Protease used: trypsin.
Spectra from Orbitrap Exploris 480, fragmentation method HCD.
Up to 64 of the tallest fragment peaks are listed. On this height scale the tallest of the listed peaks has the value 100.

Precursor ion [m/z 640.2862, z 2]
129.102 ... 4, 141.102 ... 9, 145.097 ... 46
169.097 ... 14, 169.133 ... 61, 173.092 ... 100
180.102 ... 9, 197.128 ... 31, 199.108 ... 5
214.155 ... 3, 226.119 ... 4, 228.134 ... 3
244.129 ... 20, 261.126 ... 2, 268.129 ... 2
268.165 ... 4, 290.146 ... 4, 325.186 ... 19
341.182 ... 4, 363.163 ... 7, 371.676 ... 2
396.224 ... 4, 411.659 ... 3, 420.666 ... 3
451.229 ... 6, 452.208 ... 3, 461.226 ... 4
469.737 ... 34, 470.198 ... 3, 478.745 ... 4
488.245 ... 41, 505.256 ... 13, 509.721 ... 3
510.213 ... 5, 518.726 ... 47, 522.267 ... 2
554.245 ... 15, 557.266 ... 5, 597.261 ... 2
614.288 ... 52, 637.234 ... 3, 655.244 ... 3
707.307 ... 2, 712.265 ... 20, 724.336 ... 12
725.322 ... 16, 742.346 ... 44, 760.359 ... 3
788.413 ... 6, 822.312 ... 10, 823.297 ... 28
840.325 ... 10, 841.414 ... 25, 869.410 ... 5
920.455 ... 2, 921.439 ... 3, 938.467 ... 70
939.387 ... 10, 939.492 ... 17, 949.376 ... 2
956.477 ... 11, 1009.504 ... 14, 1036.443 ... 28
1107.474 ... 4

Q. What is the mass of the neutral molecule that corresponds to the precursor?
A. First m/z − 1.00728, then × 2: 1278.558 Da.

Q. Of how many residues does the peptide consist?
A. Residues: 12.

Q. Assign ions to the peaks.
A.
290.146,y(2)
488.245,y(4)
655.244,y(5)
712.265,y(6)
840.325,y(7)
420.666,y(7)(2+)
939.387,y(8)
470.198,y(8)(2+)
1036.443,y(9)
518.726,y(9)(2+)
1107.474,y(10)
554.245,y(10)(2+)
173.092,b(2)
244.129,b(3)
341.182,b(4)
557.266,y(5)-H3PO4
637.234,y(5)-H2O
614.288,y(6)-H3PO4
742.346,y(7)-H3PO4
822.312,y(7)-H2O
823.297,y(7)-NH3
371.676,y(7)-H3PO4(2+)
411.659,y(7)-H2O(2+)
841.414,y(8)-H3PO4
938.467,y(9)-H3PO4
469.737,y(9)-H3PO4(2+)
509.721,y(9)-H2O(2+)
510.213,y(9)-NH3(2+)
1009.504,y(10)-H3PO4
505.256,y(10)-H3PO4(2+)
226.119,b(3)-H2O
145.097,a(2)
141.102,internal AP-CO
169.097,internal AP
169.133,internal PV-CO
197.128,internal PV
199.108,internal PT
228.134,internal VQ
268.165,internal APV
325.186,internal PVQ
396.224,internal APVQ

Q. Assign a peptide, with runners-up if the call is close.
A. TAAPVQGS(+79.97)PTRD 99%